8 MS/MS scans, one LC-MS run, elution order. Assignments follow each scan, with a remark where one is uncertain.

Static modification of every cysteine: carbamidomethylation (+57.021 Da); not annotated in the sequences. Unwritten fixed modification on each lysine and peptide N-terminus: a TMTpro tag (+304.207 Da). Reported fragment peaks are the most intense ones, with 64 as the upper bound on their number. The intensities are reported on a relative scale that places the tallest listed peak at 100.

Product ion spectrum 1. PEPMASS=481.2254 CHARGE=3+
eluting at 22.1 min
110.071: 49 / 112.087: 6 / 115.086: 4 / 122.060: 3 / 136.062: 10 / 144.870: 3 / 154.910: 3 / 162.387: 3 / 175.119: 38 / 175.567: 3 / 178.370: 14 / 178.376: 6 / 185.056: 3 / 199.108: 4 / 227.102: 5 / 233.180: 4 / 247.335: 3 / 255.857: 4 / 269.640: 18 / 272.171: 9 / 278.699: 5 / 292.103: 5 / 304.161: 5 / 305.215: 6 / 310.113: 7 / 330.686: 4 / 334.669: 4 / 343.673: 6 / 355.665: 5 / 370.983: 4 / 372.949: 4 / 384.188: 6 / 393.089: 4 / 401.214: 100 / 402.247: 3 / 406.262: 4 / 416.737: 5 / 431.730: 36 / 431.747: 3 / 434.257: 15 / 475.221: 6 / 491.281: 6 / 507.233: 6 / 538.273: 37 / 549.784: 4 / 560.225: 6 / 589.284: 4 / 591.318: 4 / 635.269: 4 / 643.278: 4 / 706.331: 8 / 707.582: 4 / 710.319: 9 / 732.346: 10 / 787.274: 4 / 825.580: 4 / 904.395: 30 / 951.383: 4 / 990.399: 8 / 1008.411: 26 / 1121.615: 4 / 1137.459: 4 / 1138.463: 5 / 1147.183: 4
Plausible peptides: {"EGGS(-h2o)DGDHPER": "80%", "EGGSD(-h2o)GDHPER": "5%"}
The doubt is over which residue is modified.
Neutral mass: 1440.654 Da
Ion assignments for the first candidate: 401.214 y3, 110.071 imm. H, 175.119 y1, 538.273 y4, 904.395 b7, 1008.411 y10, 269.640 y4(2+), 434.257 b1, 732.346 b5, 710.319 y6, 990.399 y10-H2O, 310.113 internal-GDH, 384.188 y3-NH3, 475.221 parent-H2O(3+), 491.281 b2, 305.215 tag ion, 112.087 imm. R-NH3, 227.102 internal-PE, 304.161 y2, 355.665 y6(2+), 406.262 a1, 951.383 y9, 199.108 internal-PE-CO, 185.056 internal-S(-h2o)D

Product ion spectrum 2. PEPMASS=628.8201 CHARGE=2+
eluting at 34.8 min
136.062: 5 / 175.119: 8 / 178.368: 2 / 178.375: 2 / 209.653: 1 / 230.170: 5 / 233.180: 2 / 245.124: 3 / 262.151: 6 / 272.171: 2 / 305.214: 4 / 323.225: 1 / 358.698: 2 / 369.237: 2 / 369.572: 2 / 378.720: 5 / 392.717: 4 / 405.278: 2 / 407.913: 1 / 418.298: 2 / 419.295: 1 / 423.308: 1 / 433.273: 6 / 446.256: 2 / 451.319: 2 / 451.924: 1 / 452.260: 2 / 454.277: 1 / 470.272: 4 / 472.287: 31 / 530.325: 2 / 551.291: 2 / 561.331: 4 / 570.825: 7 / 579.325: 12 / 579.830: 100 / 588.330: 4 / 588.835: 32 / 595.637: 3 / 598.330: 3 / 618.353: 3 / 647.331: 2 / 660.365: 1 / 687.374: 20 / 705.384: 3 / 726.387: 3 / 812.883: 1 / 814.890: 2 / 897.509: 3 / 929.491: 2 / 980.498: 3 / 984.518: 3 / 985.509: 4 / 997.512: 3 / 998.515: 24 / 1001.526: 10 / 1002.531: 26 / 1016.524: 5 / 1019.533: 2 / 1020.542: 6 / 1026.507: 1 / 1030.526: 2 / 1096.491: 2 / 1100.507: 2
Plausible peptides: {"QQGS(ph)PLSR": "99%"}
Theoretical neutral mass: 1255.6247 Da | Neutral mass: 1255.626 Da | Order taken from the database: P5-L6
Ion assignments: 579.830 parent-H3PO4(2+), 472.287 y4, 687.374 b4-H3PO4, 175.119 y1, 433.273 b1, 262.151 y2, 561.331 b2, 305.214 tag ion, 245.124 y2-NH3, 598.330 y6-H3PO4, 618.353 b3, 726.387 y7-H3PO4, 897.509 b6-H3PO4, 405.278 a1, 454.277 y4-H2O

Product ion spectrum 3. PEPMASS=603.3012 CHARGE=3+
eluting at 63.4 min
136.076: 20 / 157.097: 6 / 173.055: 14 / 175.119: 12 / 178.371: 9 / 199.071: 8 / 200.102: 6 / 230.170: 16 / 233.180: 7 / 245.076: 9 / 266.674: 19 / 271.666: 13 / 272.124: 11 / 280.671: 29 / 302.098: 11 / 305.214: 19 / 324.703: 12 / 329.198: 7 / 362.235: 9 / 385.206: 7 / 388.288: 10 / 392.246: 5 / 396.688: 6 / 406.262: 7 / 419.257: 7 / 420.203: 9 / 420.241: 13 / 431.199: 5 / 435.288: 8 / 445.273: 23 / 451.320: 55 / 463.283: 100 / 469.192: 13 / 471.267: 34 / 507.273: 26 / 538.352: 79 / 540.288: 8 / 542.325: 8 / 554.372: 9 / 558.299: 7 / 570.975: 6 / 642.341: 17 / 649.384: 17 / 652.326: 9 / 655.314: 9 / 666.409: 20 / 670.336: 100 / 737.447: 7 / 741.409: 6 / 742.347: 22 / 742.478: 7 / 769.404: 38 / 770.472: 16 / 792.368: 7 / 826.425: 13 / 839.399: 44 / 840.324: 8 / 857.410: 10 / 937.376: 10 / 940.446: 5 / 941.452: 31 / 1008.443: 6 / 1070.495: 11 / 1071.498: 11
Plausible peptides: {"GTPPLTPSDS(ph)PQAR": "85%", "GTPPLTPS(ph)DSPQAR": "15%"}
The doubt is over which residue is modified.
Theoretical neutral mass: 1806.8838 Da | Neutral mass: 1806.882 Da | Order taken from the database: P3-L5, S8-S10, P11-A13
Ion assignments for the first candidate: 463.283 b2, 839.399 y8-H3PO4, 471.267 y4, 445.273 b2-H2O, 742.347 y7-H3PO4, 305.214 tag ion, 770.472 b5, 469.192 y8(2+), 175.119 y1, 937.376 y8, 362.235 b1, 420.203 y8-H3PO4(2+), 655.314 y6-H3PO4, 840.324 y7, 542.325 b3-H2O, 540.288 y5-H3PO4, 435.288 a2, 742.478 a5, 940.446 y9-H3PO4

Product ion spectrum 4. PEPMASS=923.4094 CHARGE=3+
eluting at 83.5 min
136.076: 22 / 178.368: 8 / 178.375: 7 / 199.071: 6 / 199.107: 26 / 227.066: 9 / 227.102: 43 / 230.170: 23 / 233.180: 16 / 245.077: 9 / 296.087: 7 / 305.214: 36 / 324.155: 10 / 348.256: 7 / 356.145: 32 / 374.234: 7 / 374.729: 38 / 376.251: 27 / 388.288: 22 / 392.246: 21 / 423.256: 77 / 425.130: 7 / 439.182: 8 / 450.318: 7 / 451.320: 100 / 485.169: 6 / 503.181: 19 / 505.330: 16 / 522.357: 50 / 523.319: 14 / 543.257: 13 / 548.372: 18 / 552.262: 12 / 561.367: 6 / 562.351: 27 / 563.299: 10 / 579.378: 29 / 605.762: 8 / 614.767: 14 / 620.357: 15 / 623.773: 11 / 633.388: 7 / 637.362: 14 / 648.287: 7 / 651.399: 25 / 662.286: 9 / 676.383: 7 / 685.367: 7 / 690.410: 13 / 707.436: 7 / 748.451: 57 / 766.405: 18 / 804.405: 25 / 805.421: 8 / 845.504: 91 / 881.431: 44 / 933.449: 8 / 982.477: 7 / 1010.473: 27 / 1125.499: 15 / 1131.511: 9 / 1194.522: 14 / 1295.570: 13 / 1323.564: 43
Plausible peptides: {"AFNEDEDS(ph)EPEEM(ox)PPEAK": "90%", "AFNEDEDS(ph)EP(ox)EEMPPEAK": "10%"}
The doubt is over which residue is modified.
Theoretical neutral mass: 2767.2069 Da | Neutral mass: 2767.206 Da | Order taken from the database: S8-M13
Ion assignments for the first candidate: 451.320 y1, 845.504 y5, 423.256 y5(2+), 748.451 y4, 522.357 y2, 881.431 b5, 1323.564 b9-H3PO4, 227.102 internal-EP, 374.729 y4(2+), 305.214 tag ion, 356.145 internal-EPE, 376.251 b1, 1010.473 b6, 199.107 internal-EP-CO, 651.399 y3, 503.181 internal-PEEM(ox), 766.405 b4, 505.330 y2-NH3, 1125.499 b7, 637.362 b3, 523.319 b2, 1194.522 b8-H3PO4, 324.155 internal-PPE, 245.077 internal-ED, 227.066 internal-ED-H2O, 633.388 y3-H2O, 348.256 a1, 982.477 a6

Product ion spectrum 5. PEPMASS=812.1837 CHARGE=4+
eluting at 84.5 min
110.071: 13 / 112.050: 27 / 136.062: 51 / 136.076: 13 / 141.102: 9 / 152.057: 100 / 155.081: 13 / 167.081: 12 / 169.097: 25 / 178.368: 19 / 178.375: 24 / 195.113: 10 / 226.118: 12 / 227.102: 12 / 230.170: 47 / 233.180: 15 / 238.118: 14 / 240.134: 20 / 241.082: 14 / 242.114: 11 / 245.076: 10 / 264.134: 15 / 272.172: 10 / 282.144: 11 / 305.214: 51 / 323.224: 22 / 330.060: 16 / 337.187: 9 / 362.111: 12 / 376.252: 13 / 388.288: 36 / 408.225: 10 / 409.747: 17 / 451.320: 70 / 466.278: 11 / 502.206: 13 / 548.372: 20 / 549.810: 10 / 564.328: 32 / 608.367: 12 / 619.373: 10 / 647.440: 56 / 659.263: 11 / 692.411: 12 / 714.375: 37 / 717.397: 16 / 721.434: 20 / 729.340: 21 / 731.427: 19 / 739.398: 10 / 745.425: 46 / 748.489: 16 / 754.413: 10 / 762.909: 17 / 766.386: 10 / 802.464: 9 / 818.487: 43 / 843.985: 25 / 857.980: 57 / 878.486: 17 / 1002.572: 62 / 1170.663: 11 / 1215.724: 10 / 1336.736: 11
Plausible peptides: {"AATATRPPGPPPAPQPPS(ph)PAPSPPPRPALA": "90%"}
Theoretical neutral mass: 3244.7083 Da | Neutral mass: 3244.706 Da | Order taken from the database: A2-A4, T5-G9, P10-A13, P14-Q15, P16-S18, P19-A20, P21-S22, P24-A30
Ion assignments: 1002.572 y10, 857.980 b15(2+), 305.214 tag ion, 745.425 b13(2+), 818.487 y8, 564.328 b9(2+), 721.434 y7, 409.747 y8(2+), 717.397 y15-H3PO4(2+), 264.134 internal-PSP-H2O, 376.252 b1, 362.111 internal-PPS(ph), 282.144 internal-PSP, 1170.663 y12, 1336.736 y14-H3PO4, 766.386 y15(2+), 619.373 b4

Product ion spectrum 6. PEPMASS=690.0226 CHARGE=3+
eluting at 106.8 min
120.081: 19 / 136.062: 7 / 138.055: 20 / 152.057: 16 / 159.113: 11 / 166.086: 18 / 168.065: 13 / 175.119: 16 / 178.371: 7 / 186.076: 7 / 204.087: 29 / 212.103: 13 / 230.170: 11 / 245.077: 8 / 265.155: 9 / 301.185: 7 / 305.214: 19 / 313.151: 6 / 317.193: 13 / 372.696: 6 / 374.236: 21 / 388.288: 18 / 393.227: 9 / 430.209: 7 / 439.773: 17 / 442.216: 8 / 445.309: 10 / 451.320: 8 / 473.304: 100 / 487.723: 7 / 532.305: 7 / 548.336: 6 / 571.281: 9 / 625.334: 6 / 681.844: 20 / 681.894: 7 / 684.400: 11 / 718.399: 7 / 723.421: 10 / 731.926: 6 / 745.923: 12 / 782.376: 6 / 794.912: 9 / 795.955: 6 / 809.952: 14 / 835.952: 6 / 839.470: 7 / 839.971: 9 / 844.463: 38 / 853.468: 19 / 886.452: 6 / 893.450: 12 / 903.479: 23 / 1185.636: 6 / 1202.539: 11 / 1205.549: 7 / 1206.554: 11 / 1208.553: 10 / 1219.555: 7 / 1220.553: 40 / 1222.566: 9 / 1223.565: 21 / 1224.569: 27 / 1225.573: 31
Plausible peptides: {"S(ph)VPNTPLRPNQQSVF": "99%"}
Theoretical neutral mass: 2067.0475 Da | Neutral mass: 2067.046 Da | Order taken from the database: S1-V2, P3-N4, P6-R8, P9-Q11, Q12-S13
Ion assignments: 473.304 b2-H3PO4, 120.081 imm. F, 305.214 tag ion, 853.468 b13-H3PO4(2+), 166.086 y1, 809.952 b12-H3PO4(2+), 745.923 b11-H3PO4(2+), 893.450 b13-H2O(2+), 684.400 b4-H3PO4, 265.155 y2, 571.281 b2, 794.912 b11(2+), 681.894 b10-H3PO4(2+), 313.151 internal-PNT, 782.376 b4, 1185.636 y10, 625.334 b8(2+)

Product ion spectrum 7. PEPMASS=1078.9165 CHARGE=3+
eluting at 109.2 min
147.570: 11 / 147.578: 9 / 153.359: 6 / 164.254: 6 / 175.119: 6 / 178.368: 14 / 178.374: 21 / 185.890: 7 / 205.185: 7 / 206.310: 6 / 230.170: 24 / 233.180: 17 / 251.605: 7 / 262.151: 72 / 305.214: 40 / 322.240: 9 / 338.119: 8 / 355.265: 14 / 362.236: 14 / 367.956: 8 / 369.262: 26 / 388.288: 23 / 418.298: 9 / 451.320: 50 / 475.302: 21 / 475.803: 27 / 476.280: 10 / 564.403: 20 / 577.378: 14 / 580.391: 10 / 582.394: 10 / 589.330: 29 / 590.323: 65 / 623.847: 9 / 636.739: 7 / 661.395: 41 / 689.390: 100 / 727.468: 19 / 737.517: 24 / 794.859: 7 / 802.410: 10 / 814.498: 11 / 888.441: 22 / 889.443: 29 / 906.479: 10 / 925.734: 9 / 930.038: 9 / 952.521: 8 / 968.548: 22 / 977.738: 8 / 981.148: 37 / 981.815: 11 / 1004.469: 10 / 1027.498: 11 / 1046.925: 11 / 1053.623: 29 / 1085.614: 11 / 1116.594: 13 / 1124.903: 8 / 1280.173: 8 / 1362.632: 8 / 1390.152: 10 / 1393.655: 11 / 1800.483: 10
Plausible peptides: {"GNNVPLS(ph)PVDGSNKNPAASYLK": "90%"}
Theoretical neutral mass: 3233.7267 Da | Neutral mass: 3233.728 Da | Order taken from the database: P5-N15, P16-A18
Ion assignments: 689.390 b4, 590.323 b3, 451.320 y1, 661.395 a4, 305.214 tag ion, 1053.623 y7, 968.548 b7-H3PO4, 564.403 y2, 727.468 y3, 362.236 b1, 814.498 y4, 476.280 b2

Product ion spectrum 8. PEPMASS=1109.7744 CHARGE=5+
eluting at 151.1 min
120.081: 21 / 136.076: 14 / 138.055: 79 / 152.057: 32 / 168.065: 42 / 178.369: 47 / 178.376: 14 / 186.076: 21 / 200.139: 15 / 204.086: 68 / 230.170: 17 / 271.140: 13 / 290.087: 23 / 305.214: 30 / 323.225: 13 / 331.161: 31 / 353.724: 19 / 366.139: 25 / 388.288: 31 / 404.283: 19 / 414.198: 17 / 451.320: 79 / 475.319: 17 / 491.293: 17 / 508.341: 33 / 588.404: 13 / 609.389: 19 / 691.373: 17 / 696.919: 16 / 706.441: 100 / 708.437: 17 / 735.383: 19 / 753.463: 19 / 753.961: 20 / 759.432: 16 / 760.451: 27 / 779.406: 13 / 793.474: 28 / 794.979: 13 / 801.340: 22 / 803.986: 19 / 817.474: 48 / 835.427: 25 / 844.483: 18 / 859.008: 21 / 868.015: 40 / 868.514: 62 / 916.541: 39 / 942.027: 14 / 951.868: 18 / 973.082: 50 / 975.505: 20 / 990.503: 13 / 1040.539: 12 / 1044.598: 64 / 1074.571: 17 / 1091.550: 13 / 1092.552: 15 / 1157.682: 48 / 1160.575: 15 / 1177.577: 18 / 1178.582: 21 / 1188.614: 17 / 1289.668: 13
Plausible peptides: {"LLEKNEGITQPLPDS(ph)PKPMGTDQAIDALSSDFTCSSPTGK with an M+2 precursor": "50%", "LLEKNEGITQPLPDSPKPMGTDQAIDALSS(ph)DFTCSSPTGK with an M+2 precursor": "10%", "LLEKNEGITQPLPDSPKPMGTDQAIDALS(ph)SDFTCSSPTGK with an M+2 precursor": "10%", "LLEKNEGITQPLPDSPKPMGT(ph)DQAIDALSSDFTCSSPTGK with an M+2 precursor": "5%"}
The doubt is over which residue is modified.
Neutral mass: 5543.836 Da (M+2 peak)
Ion assignments for the first candidate: 706.441 y4, 451.320 y1, 868.514 b10(2+)+i, 973.082 b12(2+), 868.015 b10(2+), 916.541 b11(2+), 508.341 y2, 305.214 tag ion, 793.474 y5, 120.081 imm. F, 859.008 b10-H2O(2+), 753.961 b8(2+)+i, 353.724 y4(2+), 609.389 y3, 753.463 b8(2+), 803.986 b9(2+), 951.868 b17(3+), 414.198 internal-NEGI, 696.919 b7(2+), 794.979 b9-H2O(2+), 1040.539 y7

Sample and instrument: Origin (species): Mus musculus. The sample: material: pancreas tissue; extract: phosphopeptide enrichment (Fe-NTA). The digestion used trypsin. Recorded with HCD fragmentation (instrument: Orbitrap Fusion Lumos).